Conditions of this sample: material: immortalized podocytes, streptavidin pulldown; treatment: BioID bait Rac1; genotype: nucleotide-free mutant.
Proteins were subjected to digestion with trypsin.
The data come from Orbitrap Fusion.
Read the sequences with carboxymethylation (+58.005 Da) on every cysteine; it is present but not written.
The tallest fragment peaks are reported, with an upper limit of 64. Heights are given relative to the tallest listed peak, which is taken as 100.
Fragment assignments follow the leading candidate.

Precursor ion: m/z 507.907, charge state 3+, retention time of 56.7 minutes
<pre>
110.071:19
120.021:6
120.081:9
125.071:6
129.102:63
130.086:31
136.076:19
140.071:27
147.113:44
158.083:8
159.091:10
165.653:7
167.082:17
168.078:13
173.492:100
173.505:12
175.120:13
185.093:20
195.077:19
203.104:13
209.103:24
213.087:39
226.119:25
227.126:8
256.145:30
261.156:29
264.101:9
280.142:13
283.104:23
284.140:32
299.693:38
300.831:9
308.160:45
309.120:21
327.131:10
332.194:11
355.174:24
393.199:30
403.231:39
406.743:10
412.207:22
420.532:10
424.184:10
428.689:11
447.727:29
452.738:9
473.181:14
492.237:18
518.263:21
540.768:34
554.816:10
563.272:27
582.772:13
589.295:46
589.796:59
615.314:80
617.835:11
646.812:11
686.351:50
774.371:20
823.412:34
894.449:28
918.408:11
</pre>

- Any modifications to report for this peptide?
  No, none to report.

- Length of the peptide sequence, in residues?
  14 residues in total.

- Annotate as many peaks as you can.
  147.11 → y1 +K
261.16 → y2 +N
332.19 → y3 +A
403.23 → y4 +A
518.26 → y5 +D
615.31 → y6 +P
308.16 → y6²⁺
686.35 → y7 +A
823.41 → y8 +H
412.21 → y8²⁺
894.45 → y9 +A
447.73 → y9²⁺
540.77 → y10²⁺ +W
589.30 → y11²⁺ +P
393.20 → y11³⁺
129.10 → y1-H2O
130.09 → y1-NH3
213.09 → b2-H2O
327.13 → b3-H2O
424.18 → b4-H2O
203.10 → a2
209.10 → int AH
256.15 → int PW-CO
280.14 → int AHA
284.14 → int PW
492.24 → int PWAH
563.27 → int PWAHA
110.07 → immonium H
159.09 → immonium W
589.80 → y11²⁺ iso1

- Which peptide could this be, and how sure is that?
  ETNPWAHAPDAANK - secure, 99%